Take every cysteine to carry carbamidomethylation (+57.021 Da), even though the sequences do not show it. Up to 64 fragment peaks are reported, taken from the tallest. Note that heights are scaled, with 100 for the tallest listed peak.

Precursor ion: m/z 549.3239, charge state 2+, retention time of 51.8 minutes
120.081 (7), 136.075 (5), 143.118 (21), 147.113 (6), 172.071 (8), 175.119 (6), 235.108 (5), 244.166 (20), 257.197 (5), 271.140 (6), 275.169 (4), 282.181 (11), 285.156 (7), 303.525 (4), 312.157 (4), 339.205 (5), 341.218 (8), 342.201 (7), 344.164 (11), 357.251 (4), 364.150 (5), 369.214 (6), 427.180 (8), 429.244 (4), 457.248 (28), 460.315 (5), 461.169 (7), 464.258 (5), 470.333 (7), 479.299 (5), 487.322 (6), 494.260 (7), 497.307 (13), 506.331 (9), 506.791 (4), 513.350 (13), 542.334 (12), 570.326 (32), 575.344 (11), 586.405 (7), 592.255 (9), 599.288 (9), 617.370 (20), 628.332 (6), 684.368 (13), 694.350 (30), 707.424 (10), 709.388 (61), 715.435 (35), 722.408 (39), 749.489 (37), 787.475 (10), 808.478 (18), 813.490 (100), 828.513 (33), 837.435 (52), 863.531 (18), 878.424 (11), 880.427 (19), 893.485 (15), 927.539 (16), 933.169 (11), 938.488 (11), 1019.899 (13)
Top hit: GINPVM(ox)LLPK - 99%
Elemental formula: C50H88N12O13S; Theoretical neutral mass: 1096.6315 Da; Precursor mass error: +1.6 ppm; Share of listed intensity explained: 31%; Bonds covered: 7 of 9; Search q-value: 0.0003; Source protein: Carbonic anhydrase (CAH3, Q39588); Protein positions: 228-237; Taxon: Chlamydomonas reinhardtii
Peak assignments:
y1	147.11
y2	244.17
y3	357.25
y4	470.33
y5	617.37
y7	813.49
y8	927.54
b3	285.16
y7-CH4SO	749.49
y8-CH4SO	863.53
a2	143.12
int. PVM(ox)	344.16
int. PVM(ox)L	457.25

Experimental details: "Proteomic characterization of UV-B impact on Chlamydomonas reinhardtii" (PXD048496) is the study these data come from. The sample is from Chlamydomonas reinhardtii. Recorded for this sample: material: cells, membrane-enriched pellet; treatment: control (UV-B blocked); time: 16 h; medium: High Salt Medium. The protein sample was treated with trypsin for digestion. Instrument used: Q Exactive HF.